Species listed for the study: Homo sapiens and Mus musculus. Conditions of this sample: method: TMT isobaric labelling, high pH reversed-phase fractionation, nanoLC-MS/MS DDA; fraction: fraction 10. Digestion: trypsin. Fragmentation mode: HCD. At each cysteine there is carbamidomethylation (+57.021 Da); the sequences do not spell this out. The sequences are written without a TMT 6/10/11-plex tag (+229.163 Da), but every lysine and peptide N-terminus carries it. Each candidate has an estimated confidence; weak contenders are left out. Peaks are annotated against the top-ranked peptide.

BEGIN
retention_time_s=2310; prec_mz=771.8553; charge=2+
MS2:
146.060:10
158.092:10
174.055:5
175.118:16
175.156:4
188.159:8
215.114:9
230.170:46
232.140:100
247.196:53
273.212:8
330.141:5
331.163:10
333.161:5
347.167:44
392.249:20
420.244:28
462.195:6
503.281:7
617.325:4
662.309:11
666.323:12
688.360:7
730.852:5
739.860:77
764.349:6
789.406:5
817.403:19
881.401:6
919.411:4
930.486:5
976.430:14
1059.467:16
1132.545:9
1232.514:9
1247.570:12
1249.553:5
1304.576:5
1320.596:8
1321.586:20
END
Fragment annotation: 175.118 is y1, 232.140 is y2, 347.167 is y3, 462.195 is y4, 662.309 is y6, 919.411 is y9, 976.430 is y10, 420.244 is b1, 881.401 is b6, 158.092 is y1-NH3, 215.114 is y2-NH3, 330.141 is y3-NH3, 1059.467 is y11-CH4SO, 503.281 is b2-CH4SO, 617.325 is b4-CH4SO, 688.360 is b5-CH4SO, 817.403 is b6-CH4SO, 930.486 is b7-CH4SO, 1132.545 is b9-CH4SO, 1247.570 is b10-CH4SO, 392.249 is a1, 739.860 is parent-CH4SO(2+), 230.170 is intact tag
Candidate peptides:
  W[Trp->Kynurenin]M[Oxidation]GGAELSDDGR 90%
Theoretical neutral mass: 1541.6983 Da
Error: -1.5 ppm
Bonds covered: 8 of 11
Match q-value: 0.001
Precursor neutral mass: 1541.696 Da